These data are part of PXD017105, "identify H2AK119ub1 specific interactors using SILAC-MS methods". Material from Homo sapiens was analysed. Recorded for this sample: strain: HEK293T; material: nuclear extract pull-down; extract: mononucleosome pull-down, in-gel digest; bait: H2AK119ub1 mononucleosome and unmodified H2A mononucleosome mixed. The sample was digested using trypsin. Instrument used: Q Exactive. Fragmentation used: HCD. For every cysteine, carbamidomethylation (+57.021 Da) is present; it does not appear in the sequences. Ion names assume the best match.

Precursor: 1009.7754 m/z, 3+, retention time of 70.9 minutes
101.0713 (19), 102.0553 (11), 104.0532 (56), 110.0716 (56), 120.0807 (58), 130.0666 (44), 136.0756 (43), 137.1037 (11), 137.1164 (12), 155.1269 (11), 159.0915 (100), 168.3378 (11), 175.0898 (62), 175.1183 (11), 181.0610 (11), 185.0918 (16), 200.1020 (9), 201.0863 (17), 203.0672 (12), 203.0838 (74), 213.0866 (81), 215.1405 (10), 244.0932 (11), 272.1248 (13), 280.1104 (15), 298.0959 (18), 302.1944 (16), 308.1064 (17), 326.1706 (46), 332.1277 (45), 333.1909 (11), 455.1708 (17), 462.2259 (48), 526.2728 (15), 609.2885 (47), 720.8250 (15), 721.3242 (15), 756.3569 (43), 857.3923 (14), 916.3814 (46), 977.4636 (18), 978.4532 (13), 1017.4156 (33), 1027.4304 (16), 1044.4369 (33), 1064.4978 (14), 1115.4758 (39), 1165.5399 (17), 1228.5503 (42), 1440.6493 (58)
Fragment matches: immonium Q at 101.0713, immonium E at 102.0553, immonium M at 104.0532, immonium H at 110.0716, immonium F at 120.0807, y1-H2O+ at 137.1164, y1+ at 155.1269, a2+ at 175.0898, int. PD-CO at 185.0918, int. AQ at 200.1020, int. AE at 201.0863, b2+ at 203.0838, int. PD at 213.0866, int. EN at 244.0932, int. CF-CO at 280.1104, int. HC at 298.0959, y2+ at 302.1944, int. CF at 308.1064, int. PDL at 326.1706, b3+ at 332.1277, int. CFF at 455.1708, y3+ at 462.2259, y4+ at 609.2885, y11++ at 720.8250, y11++ M+1 at 721.3242, y5+ at 756.3569, b8+ at 857.3923, y6+ at 916.3814, b9+ at 1017.4156, y7-NH3+ at 1027.4304, y7+ at 1044.4369, y8+ at 1115.4758, y9+ at 1228.5503, y11+ at 1440.6493
Call: MAEAGFIHCPTENEPDLAQCFFCFK(+8) (0.99)
Precursor error: +3.1 ppm | Backbone bonds with an ion: 14 of 24 | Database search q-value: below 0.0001